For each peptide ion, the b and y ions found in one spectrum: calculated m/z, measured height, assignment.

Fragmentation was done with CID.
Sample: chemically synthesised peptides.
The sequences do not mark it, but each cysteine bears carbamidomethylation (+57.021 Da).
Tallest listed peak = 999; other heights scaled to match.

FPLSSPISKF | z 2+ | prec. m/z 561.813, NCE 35
166.086 18 y1
245.128 148 b2
294.181 51 y2
296.179 7 y5²⁺
339.695 6 y6²⁺
358.213 89 b3
381.213 106 y3
383.211 3 y7²⁺
439.753 25 y8²⁺
445.245 71 b4
479.274 179 b9²⁺
488.279 999 y9²⁺
494.297 13 y4
532.277 73 b5
591.350 199 y5
629.329 5 b6
678.382 215 y6
742.413 190 b7
765.414 456 y7
829.445 99 b8
878.498 445 y8
957.540 111 b9
975.551 68 y9

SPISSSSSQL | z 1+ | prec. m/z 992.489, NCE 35
298.176 45 b3
347.193 31 y3
385.208 79 b4
434.225 25 y4
472.240 96 b5
521.257 50 y5
559.272 124 b6
608.289 111 y6
646.304 125 b7
695.321 375 y7
733.336 138 b8
808.405 204 y8
861.395 999 b9
905.457 39 y9

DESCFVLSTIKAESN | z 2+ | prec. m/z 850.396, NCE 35
245.077 17 b2
332.109 38 b3
349.135 49 y3
381.703 2 y7²⁺
420.173 104 y4
425.219 4 y8²⁺
481.761 5 y9²⁺
492.139 37 b4
531.295 126 y10²⁺
548.267 943 y5
639.208 130 b5
640.813 27 b11²⁺
661.352 479 y6
676.332 93 b12²⁺
684.845 53 y12²⁺
728.361 222 y13²⁺
738.276 463 b6
740.853 289 b13²⁺
762.399 597 y7
784.369 765 b14²⁺
792.882 114 y14²⁺
851.360 6 b7
938.392 297 b8
962.515 999 y9
1039.440 108 b9
1061.584 318 y10
1152.524 244 b10
1208.652 169 y11
1280.619 69 b11
1351.656 258 b12
1368.683 44 y12
1455.715 24 y13
1480.699 976 b13
1567.731 89 b14

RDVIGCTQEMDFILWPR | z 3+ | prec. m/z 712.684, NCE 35
271.158 8 b5²⁺
272.135 221 b2
272.172 221 y2
286.171 3 y4²⁺
351.174 4 b6²⁺
371.204 16 b3
416.247 14 y6²⁺
458.251 699 y3
465.727 7 b8²⁺
484.288 49 b4
530.248 58 b9²⁺
539.281 28 y8²⁺
541.309 18 b5
571.335 211 y4
595.768 38 b10²⁺
603.802 19 y9²⁺
653.282 59 b11²⁺
684.419 204 y5
701.340 86 b6
718.356 28 y11²⁺
726.816 151 b12²⁺
783.358 393 b13²⁺
798.371 18 y12²⁺
802.388 27 b7
826.882 80 y13²⁺
831.488 179 y6
839.900 999 b14²⁺
883.424 24 y14²⁺
930.446 36 b8
932.940 681 b15²⁺
932.958 681 y15²⁺
946.515 73 y7
981.466 29 b16²⁺
990.471 12 y16²⁺
1059.489 23 b9
1077.555 37 y8
1190.529 5 b10
1206.598 14 y9
1305.556 5 b11
1452.625 3 b12
1565.709 1 b13
1595.734 1 y12

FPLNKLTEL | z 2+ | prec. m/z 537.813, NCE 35
245.128 125 b2
261.145 29 y2
357.221 2 b6²⁺
358.213 72 b3
359.211 11 y6²⁺
362.192 30 y3
407.745 33 b7²⁺
415.753 50 y7²⁺
464.279 999 y8²⁺
472.255 330 b4
472.266 330 b8²⁺
475.276 20 y4
600.350 45 b5
603.371 79 y5
713.434 93 b6
717.414 189 y6
814.482 139 b7
830.498 334 y7
927.551 79 y8
943.525 94 b8

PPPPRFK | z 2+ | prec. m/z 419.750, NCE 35
147.113 15 y1
195.113 82 b2
273.163 14 b5²⁺
274.171 20 y4²⁺
292.166 9 b3
294.181 13 y2
322.698 534 y5²⁺
346.698 27 b6²⁺
371.224 999 y6²⁺
389.218 27 b4
450.282 11 y3
545.319 51 b5
547.335 92 y4
644.388 611 y5
692.388 9 b6
741.441 141 y6

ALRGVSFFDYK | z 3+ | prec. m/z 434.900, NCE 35
147.113 10 y1
155.592 1 y2²⁺
171.118 2 b3²⁺
185.128 14 b2
199.629 8 b4²⁺
213.105 4 y3²⁺
249.163 61 b5²⁺
286.639 171 y4²⁺
292.679 73 b6²⁺
310.176 432 y2
341.230 17 b3
360.174 217 y5²⁺
366.214 104 b7²⁺
398.251 37 b4
425.203 190 y3
439.748 11 b8²⁺
453.224 6 y7²⁺
481.735 1 y8²⁺
497.319 999 b5
559.785 81 y9²⁺
572.271 560 y4
578.793 13 b10²⁺
584.352 171 b6
616.327 35 y10²⁺
719.340 149 y5
731.420 116 b7
806.372 92 y6
878.488 1 b8
905.440 1 y7
962.462 1 y8
993.515 2 b9

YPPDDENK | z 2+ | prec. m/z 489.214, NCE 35
147.113 2 y1
253.116 1 y4²⁺
261.123 273 b2
261.156 273 y2
358.176 6 b3
359.156 146 y6²⁺
390.198 22 y3
407.682 470 y7²⁺
473.203 13 b4
505.225 20 y4
588.230 29 b5
620.252 16 y5
717.273 999 b6
717.305 999 y6
814.358 39 y7
831.316 6 b7

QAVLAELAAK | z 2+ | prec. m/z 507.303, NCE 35
147.113 24 y1
200.103 79 b2
218.150 88 y2
289.187 114 y3
299.171 144 b3
358.221 104 y7²⁺
402.271 208 y4
407.755 160 y8²⁺
412.255 45 b4
443.274 8 y9²⁺
483.293 19 b5
531.314 715 y5
602.351 999 y6
612.335 8 b6
715.435 512 y7
725.419 8 b7
796.456 34 b8
814.503 241 y8
867.493 24 b9
885.540 8 y9

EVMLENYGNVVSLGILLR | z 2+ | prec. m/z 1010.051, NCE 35
288.203 15 y2
360.159 24 b3
401.287 219 y3
473.243 26 b4
485.326 6 y9²⁺
514.371 92 y4
542.348 9 y10²⁺
570.859 15 y11²⁺
571.393 611 y5
602.285 51 b5
652.390 6 y12²⁺
684.477 214 y6
709.412 12 y13²⁺
716.328 34 b6
771.509 999 y7
830.475 95 y15²⁺
870.577 642 y8
879.392 170 b7
936.413 37 b8
945.529 24 y17²⁺
969.646 192 y9
1050.456 30 b9
1083.688 151 y10
1140.710 776 y11
1149.525 237 b10
1248.593 292 b11
1303.773 265 y12
1335.625 63 b12
1417.816 291 y13
1448.709 145 b13
1505.730 39 b14
1546.859 146 y14
1618.815 103 b15
1659.943 28 y15
1731.899 33 b16
1790.983 5 y16
1844.983 40 b17